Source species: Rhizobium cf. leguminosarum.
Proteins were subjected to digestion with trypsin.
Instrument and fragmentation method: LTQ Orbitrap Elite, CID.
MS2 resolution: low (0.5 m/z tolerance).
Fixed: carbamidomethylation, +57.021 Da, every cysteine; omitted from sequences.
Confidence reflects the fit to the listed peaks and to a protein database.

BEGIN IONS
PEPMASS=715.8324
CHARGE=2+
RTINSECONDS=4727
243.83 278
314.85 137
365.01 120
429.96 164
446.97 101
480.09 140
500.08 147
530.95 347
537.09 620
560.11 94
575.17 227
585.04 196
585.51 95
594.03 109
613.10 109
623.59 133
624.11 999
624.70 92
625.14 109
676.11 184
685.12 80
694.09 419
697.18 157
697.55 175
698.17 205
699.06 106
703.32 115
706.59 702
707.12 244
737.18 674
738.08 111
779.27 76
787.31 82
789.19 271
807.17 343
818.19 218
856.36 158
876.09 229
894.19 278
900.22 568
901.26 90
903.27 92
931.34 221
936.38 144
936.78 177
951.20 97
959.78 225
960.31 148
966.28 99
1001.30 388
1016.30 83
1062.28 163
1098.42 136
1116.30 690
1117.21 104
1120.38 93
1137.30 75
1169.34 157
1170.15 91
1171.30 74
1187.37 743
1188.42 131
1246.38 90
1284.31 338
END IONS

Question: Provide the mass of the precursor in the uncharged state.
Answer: The expression (m/z − 1.00728) × 2 evaluates to 1429.650 Da.

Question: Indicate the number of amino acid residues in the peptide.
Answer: The peptide has 13 residues.

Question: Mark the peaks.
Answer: y3 = 365.01; y4 = 480.09; y5 = 537.09; y6 = 624.11; y7 = 737.18; y8 = 900.22; y9 = 1001.30; y10 = 1116.30; y11 = 1187.37; b2 = 243.83; b3 = 314.85; b4 = 429.96; b5 = 530.95; b6 = 694.09; b7 = 807.17; b8 = 894.19; b9 = 951.20; b11 = 1137.30; b12 = 1284.31; y11-H2O = 1169.34; b6-H2O = 676.11; b7-H2O = 789.19; a7 = 779.27; prec-H2O^2 = 706.59; y7+i = 738.08; y8+i = 901.26; y10+i = 1117.21; y11-H2O+i = 1170.15; y11+i = 1188.42

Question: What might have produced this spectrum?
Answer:
1) GWADTYLSGDAFK [0.99]

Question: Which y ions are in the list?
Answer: y3, y4, y5, y6, y7, y8, y9, y10 and y11.